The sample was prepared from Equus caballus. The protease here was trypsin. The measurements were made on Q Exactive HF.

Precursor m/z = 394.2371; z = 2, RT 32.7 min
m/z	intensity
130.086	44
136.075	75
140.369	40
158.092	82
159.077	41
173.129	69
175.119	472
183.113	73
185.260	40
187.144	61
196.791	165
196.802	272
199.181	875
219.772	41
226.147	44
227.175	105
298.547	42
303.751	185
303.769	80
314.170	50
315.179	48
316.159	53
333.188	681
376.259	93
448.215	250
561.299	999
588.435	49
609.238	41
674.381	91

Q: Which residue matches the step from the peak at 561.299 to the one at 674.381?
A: A difference of 113.082 is observed; it matches leucine or isoleucine (L/I), residue mass 113.084.

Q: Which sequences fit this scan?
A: LILDSAR
Assignment confidence: firm, 99%

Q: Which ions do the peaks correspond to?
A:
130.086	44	?
136.075	75	?
140.369	40	?
158.092	82	y1-NH3
159.077	41	internal SA
173.129	69	?
175.119	472	y1
183.113	73	?
185.260	40	?
187.144	61	?
196.791	165	?
196.802	272	?
199.181	875	a2
219.772	41	?
226.147	44	?
227.175	105	b2
298.547	42	?
303.751	185	?
303.769	80	?
314.170	50	?
315.179	48	y3-H2O
316.159	53	y3-NH3
333.188	681	y3
376.259	93	?
448.215	250	y4
561.299	999	y5
588.435	49	?
609.238	41	?
674.381	91	y6

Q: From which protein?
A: Transketolase (TKT, A0A9L0SW60), residues 544 to 550 (other genes whose proteins hold it: 1).